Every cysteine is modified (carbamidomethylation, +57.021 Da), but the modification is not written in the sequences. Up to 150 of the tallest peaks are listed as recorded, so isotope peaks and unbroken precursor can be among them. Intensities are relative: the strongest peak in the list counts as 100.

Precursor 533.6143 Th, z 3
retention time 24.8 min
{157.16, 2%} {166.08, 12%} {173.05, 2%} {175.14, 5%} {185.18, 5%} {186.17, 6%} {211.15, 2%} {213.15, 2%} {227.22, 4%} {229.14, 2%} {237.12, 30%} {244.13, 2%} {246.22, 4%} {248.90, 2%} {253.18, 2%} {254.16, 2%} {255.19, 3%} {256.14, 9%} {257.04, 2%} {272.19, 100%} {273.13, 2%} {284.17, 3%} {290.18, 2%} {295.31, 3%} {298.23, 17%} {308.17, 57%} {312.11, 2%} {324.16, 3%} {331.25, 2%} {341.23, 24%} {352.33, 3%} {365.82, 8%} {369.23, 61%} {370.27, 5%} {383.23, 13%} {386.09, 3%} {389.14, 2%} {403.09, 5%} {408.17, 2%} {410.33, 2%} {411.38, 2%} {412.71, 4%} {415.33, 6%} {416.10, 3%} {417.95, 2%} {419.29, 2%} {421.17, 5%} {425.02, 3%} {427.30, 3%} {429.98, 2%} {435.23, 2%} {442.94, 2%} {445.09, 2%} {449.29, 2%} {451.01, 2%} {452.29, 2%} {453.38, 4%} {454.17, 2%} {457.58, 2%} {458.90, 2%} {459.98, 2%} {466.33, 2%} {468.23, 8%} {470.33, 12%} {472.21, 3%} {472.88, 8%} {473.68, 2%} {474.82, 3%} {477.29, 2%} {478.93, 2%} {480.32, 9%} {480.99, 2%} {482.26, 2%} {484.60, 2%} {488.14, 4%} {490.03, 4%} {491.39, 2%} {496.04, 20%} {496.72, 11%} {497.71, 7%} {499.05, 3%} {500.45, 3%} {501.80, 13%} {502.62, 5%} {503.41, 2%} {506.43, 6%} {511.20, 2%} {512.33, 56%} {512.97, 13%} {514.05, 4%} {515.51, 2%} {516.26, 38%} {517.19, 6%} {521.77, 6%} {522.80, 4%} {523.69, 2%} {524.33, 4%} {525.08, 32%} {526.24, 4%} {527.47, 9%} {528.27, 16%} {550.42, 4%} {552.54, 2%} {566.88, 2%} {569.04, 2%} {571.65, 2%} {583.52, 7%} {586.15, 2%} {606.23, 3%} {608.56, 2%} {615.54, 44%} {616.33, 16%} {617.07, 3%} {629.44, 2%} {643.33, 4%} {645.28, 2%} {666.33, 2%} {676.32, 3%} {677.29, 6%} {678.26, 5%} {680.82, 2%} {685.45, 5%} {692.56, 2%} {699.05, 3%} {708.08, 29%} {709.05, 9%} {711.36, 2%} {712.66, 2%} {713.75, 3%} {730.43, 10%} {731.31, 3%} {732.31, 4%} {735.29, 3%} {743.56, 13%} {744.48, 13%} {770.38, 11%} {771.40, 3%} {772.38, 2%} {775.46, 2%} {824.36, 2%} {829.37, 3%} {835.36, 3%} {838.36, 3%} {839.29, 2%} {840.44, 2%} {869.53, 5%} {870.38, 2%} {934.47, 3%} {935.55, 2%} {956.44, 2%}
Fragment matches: 175.14 y1, 185.18 b2, 246.22 y2, 383.23 y3, 496.04 y14 3+, 615.54 y11 2+, 643.33 y5, 708.08 y13 2+, 730.43 y6, 731.31 y6 isotope, 743.56 y14 2+, 770.38 b8, 771.40 b8 isotope, 829.37 y7, 869.53 b9, 870.38 b9 isotope
Candidate peptides: {"IAGKPSSEVSM(+15.99)IHAR": "99%"}
Formula: C67H115N21O22S
Mass error: -2.2 ppm
Bond coverage: 9 of 14
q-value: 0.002
Protein: Osmotically-inducible putative lipoprotein OsmE (osmE, P0ADB2)
Observed mass: 1597.821 Da
Cleavage: one end was not made by the enzyme
Order not shown by the fragments: G3-K4, P5-E8, M11-I12

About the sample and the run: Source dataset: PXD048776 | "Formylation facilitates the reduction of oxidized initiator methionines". Taxonomy: Escherichia coli. The study asks how formylation or acetylation of initiator methionines affects their oxidation and their enzymatic reduction by methionine sulfoxide reductases. These two runs appear to be in vitro assays of a formylated MobB N-terminal substrate reduced by MsrA or by MsrB. Experimental condition: method: C18 nanoLC, Orbitrap Fusion Lumos, positive mode, DDA CID. Protein digestion was performed with trypsin. Spectra were acquired by CID fragmentation. Expect fragment mass errors of up to 0.5 m/z.